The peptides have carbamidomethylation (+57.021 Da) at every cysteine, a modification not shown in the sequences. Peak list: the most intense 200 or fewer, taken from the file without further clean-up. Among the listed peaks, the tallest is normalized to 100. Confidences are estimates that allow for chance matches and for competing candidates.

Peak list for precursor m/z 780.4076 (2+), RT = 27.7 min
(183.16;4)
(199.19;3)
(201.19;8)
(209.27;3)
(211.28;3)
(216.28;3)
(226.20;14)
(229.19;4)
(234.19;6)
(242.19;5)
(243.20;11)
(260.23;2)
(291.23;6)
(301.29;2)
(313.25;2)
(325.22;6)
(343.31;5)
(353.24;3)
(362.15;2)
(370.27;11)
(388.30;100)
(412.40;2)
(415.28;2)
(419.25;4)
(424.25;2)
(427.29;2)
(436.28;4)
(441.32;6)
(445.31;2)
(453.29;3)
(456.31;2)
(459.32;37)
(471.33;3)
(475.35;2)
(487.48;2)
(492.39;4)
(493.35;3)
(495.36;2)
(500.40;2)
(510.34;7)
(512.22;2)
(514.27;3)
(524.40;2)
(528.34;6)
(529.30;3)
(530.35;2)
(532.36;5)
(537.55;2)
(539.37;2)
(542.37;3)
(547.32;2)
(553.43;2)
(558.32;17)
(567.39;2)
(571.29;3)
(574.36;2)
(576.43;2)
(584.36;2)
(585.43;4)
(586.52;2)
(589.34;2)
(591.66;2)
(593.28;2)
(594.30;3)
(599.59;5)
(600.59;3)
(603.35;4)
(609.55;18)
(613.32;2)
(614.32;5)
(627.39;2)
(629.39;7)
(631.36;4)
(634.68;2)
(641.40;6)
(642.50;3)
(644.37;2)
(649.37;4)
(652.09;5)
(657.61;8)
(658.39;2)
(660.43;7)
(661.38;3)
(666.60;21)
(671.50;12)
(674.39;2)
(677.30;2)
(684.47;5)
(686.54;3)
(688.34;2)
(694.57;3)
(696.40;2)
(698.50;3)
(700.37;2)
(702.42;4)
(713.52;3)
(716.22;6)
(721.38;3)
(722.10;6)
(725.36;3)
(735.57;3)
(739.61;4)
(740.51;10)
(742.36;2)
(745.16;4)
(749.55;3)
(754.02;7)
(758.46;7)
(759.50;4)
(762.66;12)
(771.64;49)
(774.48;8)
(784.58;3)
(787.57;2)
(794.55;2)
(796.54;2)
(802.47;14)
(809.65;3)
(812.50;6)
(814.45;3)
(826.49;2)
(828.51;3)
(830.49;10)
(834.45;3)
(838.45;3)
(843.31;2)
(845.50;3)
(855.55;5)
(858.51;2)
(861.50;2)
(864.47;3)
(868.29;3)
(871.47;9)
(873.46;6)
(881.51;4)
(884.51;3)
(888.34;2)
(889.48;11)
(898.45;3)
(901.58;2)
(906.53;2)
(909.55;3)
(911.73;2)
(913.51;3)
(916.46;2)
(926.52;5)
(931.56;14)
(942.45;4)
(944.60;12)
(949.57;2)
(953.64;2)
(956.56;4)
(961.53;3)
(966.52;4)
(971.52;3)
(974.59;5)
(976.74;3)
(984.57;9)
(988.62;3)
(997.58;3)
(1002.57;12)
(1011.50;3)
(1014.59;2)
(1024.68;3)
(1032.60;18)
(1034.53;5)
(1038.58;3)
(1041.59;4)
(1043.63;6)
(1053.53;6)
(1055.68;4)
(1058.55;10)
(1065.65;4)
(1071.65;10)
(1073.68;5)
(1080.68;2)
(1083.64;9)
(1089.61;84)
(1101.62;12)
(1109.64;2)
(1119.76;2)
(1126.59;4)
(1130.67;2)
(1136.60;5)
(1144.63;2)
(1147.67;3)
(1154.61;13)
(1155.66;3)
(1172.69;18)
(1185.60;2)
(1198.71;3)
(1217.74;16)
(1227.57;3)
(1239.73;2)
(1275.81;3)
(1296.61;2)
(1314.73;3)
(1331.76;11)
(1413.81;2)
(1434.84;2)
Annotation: 234.19 y2 +SK, 291.23 y3 +G, 388.30 y4 +P, 459.32 y5 +A, 558.32 y6 +V, 671.50 y7 +I, 802.47 y8 +M, 931.56 y9 +E, 1032.60 y10 +T, 1089.61 y11 +G, 1217.74 y12 +K, 609.55 y12^2+, 1331.76 y13 +N, 666.60 y13^2+, 229.19 b2 +EV, 343.31 b3 +N, 471.33 b4 +K, 528.34 b5 +G, 629.39 b6 +T, 758.46 b7 +E, 889.48 b8 +M, 1002.57 b9 +I, 1101.62 b10 +V, 1172.69 b11 +A, 370.27 y4-H2O, 441.32 y5-H2O, 913.51 y9-H2O, 1014.59 y10-H2O, 1071.65 y11-H2O, 1314.73 y13-NH3, 657.61 y13-H2O^2+, 325.22 b3-H2O, 453.29 b4-H2O, 510.34 b5-H2O, 740.51 b7-H2O, 871.47 b8-H2O, 984.57 b9-H2O, 1083.64 b10-H2O, 1154.61 b11-H2O, 201.19 a2, 771.64 prec-H2O^2+, 759.50 b7 isotope
Likeliest peptide: EVNKGTEMIVAPGSK
How sure: very strong
Close rivals: none
Formula: C66H114N18O23S | Precursor mass error: -1.2 ppm | Cleavages seen: 12 of 14 | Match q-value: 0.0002 | Measured neutral mass: 1558.801 Da | Order taken from the database: E1-V2, S14-K15

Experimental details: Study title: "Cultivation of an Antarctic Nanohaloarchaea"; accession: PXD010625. The sample: run type: fraction series; organism: Candidatus Nanohaloarchaeum antarcticus with Halorubrum lacusprofundi (enrichment co-culture); material: cells (whole cell protein extract); extract: SDS-PAGE gel slice, in-gel trypsin digest; fraction: gel slice 95-175 kDa. Proteolysis was carried out with trypsin. Source instrument: Orbitrap Fusion Lumos. Fragments were measured at unit resolution, so match them within 0.5 m/z.